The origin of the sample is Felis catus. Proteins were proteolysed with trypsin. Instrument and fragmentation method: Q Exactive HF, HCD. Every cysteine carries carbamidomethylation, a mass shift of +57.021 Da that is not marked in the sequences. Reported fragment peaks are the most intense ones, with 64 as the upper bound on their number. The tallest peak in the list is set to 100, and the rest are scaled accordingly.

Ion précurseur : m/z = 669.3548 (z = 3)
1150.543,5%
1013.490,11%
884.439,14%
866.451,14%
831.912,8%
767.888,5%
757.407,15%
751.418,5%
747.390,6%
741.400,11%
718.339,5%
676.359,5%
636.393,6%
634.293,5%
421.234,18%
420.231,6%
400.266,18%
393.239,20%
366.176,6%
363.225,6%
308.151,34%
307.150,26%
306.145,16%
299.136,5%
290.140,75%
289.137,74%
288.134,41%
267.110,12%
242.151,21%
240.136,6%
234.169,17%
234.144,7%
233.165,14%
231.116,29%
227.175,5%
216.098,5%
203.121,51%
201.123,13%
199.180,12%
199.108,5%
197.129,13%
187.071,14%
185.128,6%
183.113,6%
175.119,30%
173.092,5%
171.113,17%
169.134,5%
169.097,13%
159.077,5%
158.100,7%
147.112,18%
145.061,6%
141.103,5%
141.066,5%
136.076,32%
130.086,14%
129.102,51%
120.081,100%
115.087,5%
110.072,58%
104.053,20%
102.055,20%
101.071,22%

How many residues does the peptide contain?
Length: 18 residues.

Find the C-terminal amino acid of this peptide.
Arginine, written R.

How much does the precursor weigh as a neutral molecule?
It comes to 2005.043 Da, via (m/z − 1.00728) × 3.

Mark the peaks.
mz,ion
102.055,imm(E)
104.053,imm(M)
110.072,imm(H)
175.119,y1
203.121,a2
231.116,b2
242.151,internal-LAG
366.176,internal-VEH
634.293,y5
718.339,y12^2+
747.390,y6
767.888,y13^2+
831.912,y15^2+
884.439,y7
1013.490,y8
1150.543,y9

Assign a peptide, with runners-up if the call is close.
MVLAGVGVEHEHLVECAR
Posterior probability: 0.90
Could also be: nothing close

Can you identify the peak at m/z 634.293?
mz=634.293; ion=y5; description=the last 5 residues (VECAR), charge 1+

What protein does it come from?
Alpha-MPP (PMPCA, A0ABI8A4T2), residues 253 to 270.

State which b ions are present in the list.
b2.